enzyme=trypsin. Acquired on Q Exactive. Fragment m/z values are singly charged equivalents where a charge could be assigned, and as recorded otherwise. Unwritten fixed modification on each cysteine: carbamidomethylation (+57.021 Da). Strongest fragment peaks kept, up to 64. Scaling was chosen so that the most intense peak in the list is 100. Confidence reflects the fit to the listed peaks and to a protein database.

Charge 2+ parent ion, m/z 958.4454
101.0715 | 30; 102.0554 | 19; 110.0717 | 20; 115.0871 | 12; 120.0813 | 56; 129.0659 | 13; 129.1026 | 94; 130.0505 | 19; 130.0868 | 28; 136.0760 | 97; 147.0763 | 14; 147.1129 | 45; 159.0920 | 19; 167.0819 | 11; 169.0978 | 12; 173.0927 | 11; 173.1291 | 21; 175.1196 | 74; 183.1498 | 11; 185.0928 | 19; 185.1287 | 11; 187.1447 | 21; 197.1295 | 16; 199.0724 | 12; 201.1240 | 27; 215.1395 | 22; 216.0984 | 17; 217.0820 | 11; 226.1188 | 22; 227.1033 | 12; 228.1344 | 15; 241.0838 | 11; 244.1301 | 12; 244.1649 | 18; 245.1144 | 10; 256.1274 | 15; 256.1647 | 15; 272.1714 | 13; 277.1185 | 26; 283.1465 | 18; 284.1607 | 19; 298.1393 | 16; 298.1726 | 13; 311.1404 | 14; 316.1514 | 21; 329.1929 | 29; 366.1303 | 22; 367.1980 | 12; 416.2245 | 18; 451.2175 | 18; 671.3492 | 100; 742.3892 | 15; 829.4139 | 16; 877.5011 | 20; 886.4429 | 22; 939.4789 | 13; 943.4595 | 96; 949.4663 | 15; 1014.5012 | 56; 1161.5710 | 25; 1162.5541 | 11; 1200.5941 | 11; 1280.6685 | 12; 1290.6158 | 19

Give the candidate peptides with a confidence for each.
ISDYFEFAGGSAPGTSPGR, probability 0.99

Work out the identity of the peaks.
101.0715 is internal-AG-CO, 102.0554 is imm(E), 120.0813 is imm(F), 129.0659 is internal-AG, 136.0760 is imm(Y), 167.0819 is internal-SP-H2O, 169.0978 is internal-AP, 173.1291 is a2, 175.1196 is y1, 185.0928 is internal-SP, 201.1240 is b2, 216.0984 is internal-GSA, 226.1188 is internal-APG, 277.1185 is internal-FE, 283.1465 is internal-YF-CO, 298.1393 is b3-H2O, 311.1404 is internal-YF, 316.1514 is b3, 329.1929 is y3, 366.1303 is internal-SDY, 416.2245 is y4, 671.3492 is y7, 742.3892 is y8, 829.4139 is y9, 886.4429 is y10, 943.4595 is y11, 1014.5012 is y12, 1161.5710 is y13, 1290.6158 is y14